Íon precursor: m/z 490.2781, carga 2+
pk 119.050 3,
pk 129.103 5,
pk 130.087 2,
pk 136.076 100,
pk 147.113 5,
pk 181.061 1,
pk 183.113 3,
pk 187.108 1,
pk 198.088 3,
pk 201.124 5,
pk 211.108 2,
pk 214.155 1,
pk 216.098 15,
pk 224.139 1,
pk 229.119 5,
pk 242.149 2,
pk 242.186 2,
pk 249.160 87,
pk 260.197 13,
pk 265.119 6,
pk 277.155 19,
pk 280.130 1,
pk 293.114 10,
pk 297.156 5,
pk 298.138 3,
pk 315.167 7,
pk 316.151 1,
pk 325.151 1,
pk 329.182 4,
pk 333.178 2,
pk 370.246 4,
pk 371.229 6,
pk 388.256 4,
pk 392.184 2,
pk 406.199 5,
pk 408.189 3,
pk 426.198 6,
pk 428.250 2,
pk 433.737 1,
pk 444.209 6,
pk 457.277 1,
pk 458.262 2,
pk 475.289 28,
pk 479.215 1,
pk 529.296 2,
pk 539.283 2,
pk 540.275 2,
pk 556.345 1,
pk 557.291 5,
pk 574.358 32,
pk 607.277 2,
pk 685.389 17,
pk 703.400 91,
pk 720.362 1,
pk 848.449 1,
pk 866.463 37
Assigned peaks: 129.103 is y1-18, 130.087 is y1-17, 136.076 is imm(Y), 147.113 is y1, 187.108 is VS internal, 198.088 is SQ-18 internal, 201.124 is EV-28 internal, 211.108 is EV-18 internal, 214.155 is QL-28 internal, 216.098 is SQ internal, 229.119 is EV internal, 242.149 is QL internal, 242.186 is y2-18, 249.160 is a2, 260.197 is y2, 265.119 is YE-28 internal, 277.155 is b2, 293.114 is YE internal, 297.156 is VSQ-18 internal, 298.138 is EVS-18 internal, 315.167 is VSQ internal, 316.151 is EVS internal, 329.182 is SQL internal, 370.246 is y3-18, 371.229 is y3-17, 388.256 is y3, 392.184 is YEV internal, 406.199 is b3, 428.250 is VSQL internal, 433.737 is y7^2, 444.209 is EVSQ internal, 457.277 is y4-18, 458.262 is y4-17, 475.289 is y4, 479.215 is YEVS internal, 556.345 is y5-18, 574.358 is y5, 685.389 is y6-18, 703.400 is y6, 720.362 is b6, 848.449 is y7-18, 866.463 is y7
Best hit: LYEVSQLK
Posterior probability: 99%
Calculated mass: 978.5386 Da; Mass error: +3.1 ppm; Protein's organism: Homo sapiens; Neutral mass: 978.542 Da; Residues whose order the peaks leave open: none

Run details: Species of origin: Homo sapiens. Fragmentation used: HCD.